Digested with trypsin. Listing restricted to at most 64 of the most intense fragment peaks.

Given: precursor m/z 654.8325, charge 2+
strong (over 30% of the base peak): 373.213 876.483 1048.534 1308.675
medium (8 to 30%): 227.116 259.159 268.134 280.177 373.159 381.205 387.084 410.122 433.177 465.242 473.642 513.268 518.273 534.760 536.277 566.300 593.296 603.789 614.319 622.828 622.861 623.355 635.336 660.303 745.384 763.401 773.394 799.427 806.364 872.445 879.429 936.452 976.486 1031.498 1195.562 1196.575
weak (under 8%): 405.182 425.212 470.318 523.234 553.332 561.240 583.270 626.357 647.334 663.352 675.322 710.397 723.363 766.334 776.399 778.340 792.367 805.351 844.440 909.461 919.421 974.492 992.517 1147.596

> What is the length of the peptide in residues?
The peptide has 11 residues.

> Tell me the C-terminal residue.
Lysine, symbol K.

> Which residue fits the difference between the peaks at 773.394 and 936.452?
The interval measures 163.058 and matches tyrosine (Y), residue mass 163.063.

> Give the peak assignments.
{"373.213": "y_3", "536.277": "y_4", "635.336": "y_5", "763.401": "y_6", "876.483": "y_7", "1048.534": "y_9", "1195.562": "y_10", "433.177": "b_4", "773.394": "b_7", "936.452": "b_8", "745.384": "y_6-H2O", "974.492": "y_8-NH3", "1031.498": "y_9-NH3", "919.421": "b_8-NH3", "405.182": "a_4", "622.828": "parent-CH4SO++", "1196.575": "y_10 M+1"}

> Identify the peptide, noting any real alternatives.
LM[Oxidation]GDIQVYPEK
Certainty: 99%

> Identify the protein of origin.
Elongation factor 2, putative (eEF2, A0A0Y9ZA79), residues 190 to 200.

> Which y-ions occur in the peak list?
y3, y4, y5, y6, y7, y9 and y10.